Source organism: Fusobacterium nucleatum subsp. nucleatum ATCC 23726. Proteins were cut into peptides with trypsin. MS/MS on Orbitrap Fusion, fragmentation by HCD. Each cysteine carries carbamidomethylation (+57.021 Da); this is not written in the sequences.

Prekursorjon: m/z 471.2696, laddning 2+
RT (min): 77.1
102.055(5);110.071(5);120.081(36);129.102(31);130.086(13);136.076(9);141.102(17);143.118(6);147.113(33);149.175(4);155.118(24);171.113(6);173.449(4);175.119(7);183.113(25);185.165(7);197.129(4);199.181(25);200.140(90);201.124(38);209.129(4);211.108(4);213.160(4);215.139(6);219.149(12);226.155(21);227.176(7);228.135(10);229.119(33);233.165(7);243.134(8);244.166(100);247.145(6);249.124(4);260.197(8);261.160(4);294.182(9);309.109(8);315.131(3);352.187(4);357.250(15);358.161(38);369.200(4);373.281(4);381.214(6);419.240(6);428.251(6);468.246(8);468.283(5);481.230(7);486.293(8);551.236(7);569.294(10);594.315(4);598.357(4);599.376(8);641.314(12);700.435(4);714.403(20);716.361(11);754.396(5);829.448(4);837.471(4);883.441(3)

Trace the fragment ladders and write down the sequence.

Taking the precursor at m/z 471.2696 with its charge of 2+, we get a neutral mass of 940.525 Da.

For the y series, read from the C-terminus and start from water plus a proton (19.018):
y1 147.113: +128.095 = K
y2 244.166: +97.053 = P
y3 357.250: +113.084 = L/I
y4 486.293: +129.043 = E
y5 599.376: +113.083 = L/I
y6 714.403: +115.027 = D
From the last y ion to the intact peptide (MH+): 227.13 = a gap (could be A + R, or L/I + N, or Q + V, in either order)

Result: [227.13 Da]DLELPK, incomplete where a mass is shown. Any L could be I.

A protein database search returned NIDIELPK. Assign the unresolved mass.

The gap of 227.13 is NI, calculated 227.127.
Its calculated mass is 940.523 Da, and the precursor gives 940.525.

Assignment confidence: high, 99%
Ion assignments:
  147.11 y(1) +K
  244.17 y(2) +P
  357.25 y(3) +L
  486.29 y(4) +E
  599.38 y(5) +I
  714.40 y(6) +D
  228.14 b(2) +NI
  129.10 y(1)-H2O
  130.09 y(1)-NH3
  226.16 y(2)-H2O
  468.28 y(4)-H2O
  211.11 b(2)-NH3
  200.14 a(2)
  358.16 int DIE
  102.06 immonium E
Probable second peptide in the scan: ILFTSSFK, 2+, precursor 471.77. Ions: b(2) 227.18, y(2) 294.18, y(3) 381.21, y(4) 468.25, y(5) 569.29, y(6) 716.36, y(7) 829.45